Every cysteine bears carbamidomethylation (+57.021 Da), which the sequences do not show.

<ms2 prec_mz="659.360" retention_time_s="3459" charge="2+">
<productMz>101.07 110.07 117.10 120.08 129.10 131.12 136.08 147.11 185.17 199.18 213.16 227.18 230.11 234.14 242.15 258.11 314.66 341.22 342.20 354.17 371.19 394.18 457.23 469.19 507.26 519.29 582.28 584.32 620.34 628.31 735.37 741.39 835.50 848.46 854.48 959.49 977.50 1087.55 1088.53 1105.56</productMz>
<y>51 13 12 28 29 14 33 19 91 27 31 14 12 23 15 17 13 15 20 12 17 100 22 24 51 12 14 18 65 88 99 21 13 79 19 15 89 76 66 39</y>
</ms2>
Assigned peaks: 394.18 y3 | 735.37 y6 | 185.17 a2 | 977.50 y8 | 848.46 y7 | 1087.55 y9-H2O | 1088.53 y9-NH3 | 620.34 y5 | 507.26 y4 | 101.07 immonium Q | 1105.56 y9 | 213.16 b2 | 129.10 y1-H2O | 199.18 internal LL-CO | 234.14 y2 | 342.20 internal LDL | 147.11 y1 | 371.19 internal LQE | 258.11 internal QE | 341.22 b3 | 242.15 internal LQ | 959.49 y8-H2O | 227.18 internal LL | 230.11 internal QE-CO
ID: VLQELDLLCSK
P(correct): 0.99
Alternative assignments: none
Formula: C57H100N14O19S
Matched intensity: 75%
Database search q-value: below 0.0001
Measured neutral mass: 1316.705 Da
Stretches of unproven order: V1-L2

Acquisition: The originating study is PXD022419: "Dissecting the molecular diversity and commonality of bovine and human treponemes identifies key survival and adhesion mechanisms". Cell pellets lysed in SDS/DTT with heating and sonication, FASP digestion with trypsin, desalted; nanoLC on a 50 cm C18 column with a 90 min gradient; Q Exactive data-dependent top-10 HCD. Conditions of this sample: organism: Treponema phagedenis; material: cell pellet. Enzyme: trypsin. Mass spectrometer: Q Exactive.